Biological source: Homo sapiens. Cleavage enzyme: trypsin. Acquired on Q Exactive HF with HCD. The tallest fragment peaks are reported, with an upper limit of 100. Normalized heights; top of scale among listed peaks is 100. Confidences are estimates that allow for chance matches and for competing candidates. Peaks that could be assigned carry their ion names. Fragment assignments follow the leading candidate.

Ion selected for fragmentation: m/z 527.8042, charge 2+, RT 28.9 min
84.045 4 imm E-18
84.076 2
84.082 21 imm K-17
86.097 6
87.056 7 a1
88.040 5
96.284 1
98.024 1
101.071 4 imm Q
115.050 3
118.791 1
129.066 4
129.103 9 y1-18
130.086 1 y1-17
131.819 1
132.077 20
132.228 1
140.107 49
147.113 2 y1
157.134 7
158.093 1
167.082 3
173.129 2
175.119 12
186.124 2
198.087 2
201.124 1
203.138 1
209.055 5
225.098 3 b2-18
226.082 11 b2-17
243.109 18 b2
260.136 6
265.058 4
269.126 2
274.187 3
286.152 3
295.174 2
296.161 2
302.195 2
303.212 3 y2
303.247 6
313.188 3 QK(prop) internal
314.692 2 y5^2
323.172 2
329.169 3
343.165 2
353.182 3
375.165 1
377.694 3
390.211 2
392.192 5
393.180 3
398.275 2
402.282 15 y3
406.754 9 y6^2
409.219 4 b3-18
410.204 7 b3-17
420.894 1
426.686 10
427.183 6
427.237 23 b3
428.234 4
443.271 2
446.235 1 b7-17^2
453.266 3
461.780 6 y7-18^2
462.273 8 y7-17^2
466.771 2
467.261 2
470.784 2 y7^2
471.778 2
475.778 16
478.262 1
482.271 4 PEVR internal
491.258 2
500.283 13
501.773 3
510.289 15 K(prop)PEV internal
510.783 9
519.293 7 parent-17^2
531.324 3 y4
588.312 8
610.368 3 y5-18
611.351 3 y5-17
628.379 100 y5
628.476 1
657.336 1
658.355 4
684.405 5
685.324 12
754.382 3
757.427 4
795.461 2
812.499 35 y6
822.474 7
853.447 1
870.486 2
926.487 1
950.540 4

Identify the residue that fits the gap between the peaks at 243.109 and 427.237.
The match is lysine (K) with propionylation: gap 184.128, residue mass 184.121.

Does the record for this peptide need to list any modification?
Yes, it carries propionylation on K3.

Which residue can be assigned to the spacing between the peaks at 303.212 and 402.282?
The gap comes to 99.070. The residue that fits is valine (V), residue mass 99.068.

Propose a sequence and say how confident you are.
NQK(prop)PEVRK, probable, 90%

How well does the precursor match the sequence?
That is an error of +0.7 ppm, since the calculated m/z is 527.8038.

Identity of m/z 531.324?
The ion y4 accounts for m/z 531.324: the last 4 residues (EVRK), charge 1+.

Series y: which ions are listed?
y1, y2, y3, y4, y5, y6 and y7.

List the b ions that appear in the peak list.
b2 and b3.